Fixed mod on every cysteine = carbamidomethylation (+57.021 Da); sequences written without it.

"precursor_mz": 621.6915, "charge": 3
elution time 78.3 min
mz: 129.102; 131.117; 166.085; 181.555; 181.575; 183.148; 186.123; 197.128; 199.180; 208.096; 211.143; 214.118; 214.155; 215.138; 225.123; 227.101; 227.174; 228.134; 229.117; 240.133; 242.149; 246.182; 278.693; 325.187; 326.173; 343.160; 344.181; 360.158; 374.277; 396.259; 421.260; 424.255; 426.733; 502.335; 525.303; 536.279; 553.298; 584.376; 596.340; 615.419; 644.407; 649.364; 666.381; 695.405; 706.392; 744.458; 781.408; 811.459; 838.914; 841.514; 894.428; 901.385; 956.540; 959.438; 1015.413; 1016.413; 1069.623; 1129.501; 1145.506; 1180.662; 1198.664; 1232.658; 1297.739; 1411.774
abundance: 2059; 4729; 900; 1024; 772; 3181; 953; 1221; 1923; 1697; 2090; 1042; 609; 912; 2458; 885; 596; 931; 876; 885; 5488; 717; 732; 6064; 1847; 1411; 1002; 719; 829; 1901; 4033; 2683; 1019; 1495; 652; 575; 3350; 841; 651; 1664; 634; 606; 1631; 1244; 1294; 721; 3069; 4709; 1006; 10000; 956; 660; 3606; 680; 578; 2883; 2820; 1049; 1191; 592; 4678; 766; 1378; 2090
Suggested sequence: LQPLNVEIDPEIQKVK, 99%
Elemental formula: C84H143N21O26 | Monoisotopic mass: 1862.0513 Da | Precursor mass error: +0.7 ppm | Share of listed intensity explained: 69% | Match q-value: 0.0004 | Source protein: Keratin, type II cytoskeletal 1 (KRT1, P04264) | Residues: 162-177 | Taxon: Homo sapiens | Order not fixed by the main ion series: L1-Q2, P3-L4, V15-K16
Fragment ions: 129.102 -> y1-H2O; 183.148 -> internal PL-CO; 186.123 -> internal NV-CO; 211.143 -> internal PL; 214.118 -> internal NV; 214.155 -> a2; 225.123 -> b2-NH3; 227.101 -> internal PE; 228.134 -> internal LN; 229.117 -> internal VE; 242.149 -> b2; 246.182 -> y2; 325.187 -> internal PLN; 326.173 -> internal IDP; 343.160 -> internal NVE; 374.277 -> y3; 421.260 -> y7²⁺; 424.255 -> internal PLNV; 502.335 -> y4; 553.298 -> internal PLNVE; 596.340 -> internal PEIQK; 615.419 -> y5; 649.364 -> y11²⁺; 666.381 -> internal PLNVEI; 695.405 -> internal PEIQKV; 706.392 -> y12²⁺; 744.458 -> y6; 811.459 -> y14²⁺; 841.514 -> y7; 956.540 -> y8; 1069.623 -> y9; 1180.662 -> y10-H2O; 1198.664 -> y10; 1297.739 -> y11; 1411.774 -> y12

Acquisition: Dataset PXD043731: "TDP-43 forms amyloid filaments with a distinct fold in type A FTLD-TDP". The sample was obtained from Homo sapiens. Proteins were subjected to digestion with chymotrypsin. Run on Orbitrap Eclipse, fragmented with HCD.